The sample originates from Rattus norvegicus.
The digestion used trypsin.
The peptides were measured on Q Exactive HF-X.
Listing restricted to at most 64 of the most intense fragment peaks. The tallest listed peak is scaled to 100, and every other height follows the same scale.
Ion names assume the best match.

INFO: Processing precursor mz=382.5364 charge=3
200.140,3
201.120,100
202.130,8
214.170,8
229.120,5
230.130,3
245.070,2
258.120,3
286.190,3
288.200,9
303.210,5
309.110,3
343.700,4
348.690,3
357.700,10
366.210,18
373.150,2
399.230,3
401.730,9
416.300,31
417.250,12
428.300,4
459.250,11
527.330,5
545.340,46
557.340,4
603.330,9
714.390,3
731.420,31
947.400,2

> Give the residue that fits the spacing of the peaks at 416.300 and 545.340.
That is a gap of 129.040, so it matches glutamate (E) (residue mass 129.043).

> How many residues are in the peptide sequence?
9 residues long.

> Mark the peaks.
303.210 -> y2, 416.300 -> y3, 545.340 -> y4, 731.420 -> y5, 366.210 -> y5^2+, 401.730 -> y6^2+, 459.250 -> y7^2+, 229.120 -> b2, 286.190 -> y2-NH3, 200.140 -> y3-NH3^2+, 527.330 -> y4-H2O, 714.390 -> y5-NH3, 357.700 -> y5-NH3^2+, 201.120 -> a2, 373.150 -> int(DAW)

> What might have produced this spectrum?
DIDAWELRK (confidence 99%)

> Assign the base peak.
m/z 201.120 is due to a2, that is, the first 2 residues (DI), charge 1+, minus CO.

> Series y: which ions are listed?
y2, y3, y4, y5, y6 and y7.